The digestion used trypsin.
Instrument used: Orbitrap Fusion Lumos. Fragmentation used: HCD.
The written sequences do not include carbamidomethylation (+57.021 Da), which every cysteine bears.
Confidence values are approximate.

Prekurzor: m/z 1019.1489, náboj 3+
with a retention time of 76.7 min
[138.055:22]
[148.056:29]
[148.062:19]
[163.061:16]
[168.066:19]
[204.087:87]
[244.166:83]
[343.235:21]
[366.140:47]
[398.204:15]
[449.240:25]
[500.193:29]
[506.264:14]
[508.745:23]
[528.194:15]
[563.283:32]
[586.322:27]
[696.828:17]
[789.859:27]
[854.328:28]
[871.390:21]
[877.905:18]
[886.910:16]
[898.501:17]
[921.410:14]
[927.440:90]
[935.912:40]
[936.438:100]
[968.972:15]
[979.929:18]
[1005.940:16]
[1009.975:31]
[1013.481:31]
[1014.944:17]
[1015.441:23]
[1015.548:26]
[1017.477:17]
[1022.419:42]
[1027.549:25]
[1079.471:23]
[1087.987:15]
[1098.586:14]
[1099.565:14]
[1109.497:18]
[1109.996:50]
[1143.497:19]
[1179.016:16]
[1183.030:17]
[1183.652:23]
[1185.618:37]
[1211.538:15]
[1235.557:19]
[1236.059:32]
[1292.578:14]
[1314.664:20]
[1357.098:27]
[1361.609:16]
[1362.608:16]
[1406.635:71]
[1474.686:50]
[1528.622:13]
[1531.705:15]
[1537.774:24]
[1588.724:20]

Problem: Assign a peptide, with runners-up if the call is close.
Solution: RHFANANAEYFAADYESAEQALNEVPK
Est. probability: 0.99

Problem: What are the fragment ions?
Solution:
- y2, 244.166
- y3, 343.235
- y5, 586.322
- b12^2, 696.828
- b14^2, 789.859
- b15^2, 871.390
- y8, 898.501
- b16^2, 935.912
- b18-H2O^2, 1005.940
- prec-NH3^3, 1013.481
- b18^2, 1014.944
- b18^2+i, 1015.441
- y9, 1027.549
- b19^2, 1079.471
- y10, 1098.586
- b20^2, 1143.497
- b21^2, 1179.016
- y11, 1185.618
- b22^2, 1235.557
- b22^2+i, 1236.059
- b23^2, 1292.578
- y12, 1314.664
- b24^2, 1357.098
- b25^2, 1406.635

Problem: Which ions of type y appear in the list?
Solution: y2, y3, y5, y8, y9, y10, y11 and y12.

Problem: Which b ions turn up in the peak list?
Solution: b12, b14, b15, b16, b18, b19, b20, b21, b22, b23, b24 and b25.